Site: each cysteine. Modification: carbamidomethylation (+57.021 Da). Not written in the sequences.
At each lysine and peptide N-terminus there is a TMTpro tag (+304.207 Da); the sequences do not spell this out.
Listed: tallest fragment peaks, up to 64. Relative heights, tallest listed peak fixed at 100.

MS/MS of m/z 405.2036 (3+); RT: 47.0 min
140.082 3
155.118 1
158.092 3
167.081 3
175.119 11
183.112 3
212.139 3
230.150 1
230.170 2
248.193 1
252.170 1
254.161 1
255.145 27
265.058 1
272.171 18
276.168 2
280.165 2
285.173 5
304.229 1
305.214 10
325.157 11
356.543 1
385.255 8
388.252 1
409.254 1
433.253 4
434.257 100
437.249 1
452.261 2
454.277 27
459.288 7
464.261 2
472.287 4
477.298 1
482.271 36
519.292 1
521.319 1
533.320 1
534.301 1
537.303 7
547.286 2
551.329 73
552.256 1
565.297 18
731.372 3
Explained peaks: 158.092 -> y1-17, 175.119 -> y1, 254.161 -> y2-18, 255.145 -> y2-17, 265.058 -> internal PS[Phospho], 272.171 -> y2, 276.168 -> y5-98^2, 305.214 -> intact tag, 325.157 -> y5^2, 385.255 -> y3, 434.257 -> b1, 454.277 -> y4-98, 537.303 -> a2, 547.286 -> b2-18, 551.329 -> y5-98, 552.256 -> y4, 565.297 -> b2, 731.372 -> b4-98
Proposed sequence: EMPS[Phospho]LPR [0.99]
Modified residues: phosphorylation on S4 | Molecular formula: C43[13C]7H86N11[15N]2O17PS | Calculated monoisotopic mass: 1212.5899 Da | Explained intensity: 78% | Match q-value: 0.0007

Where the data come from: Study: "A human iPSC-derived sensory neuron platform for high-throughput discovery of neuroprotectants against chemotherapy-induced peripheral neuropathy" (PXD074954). Source organism: Homo sapiens. SDS lysis, reduction/alkylation, methanol/chloroform precipitation, Lys-C/trypsin digestion, Fe-NTA phosphopeptide enrichment, TMTpro 18plex labelling, high-pH reversed-phase fractionation into 24 fractions, LC-MS/MS on Orbitrap Ascend. Sample conditions: run type: fraction series; extract: Fe-NTA phosphopeptide enrichment; fraction: 14. The protease here was trypsin. Instrument: Orbitrap Ascend (fragmentation by HCD).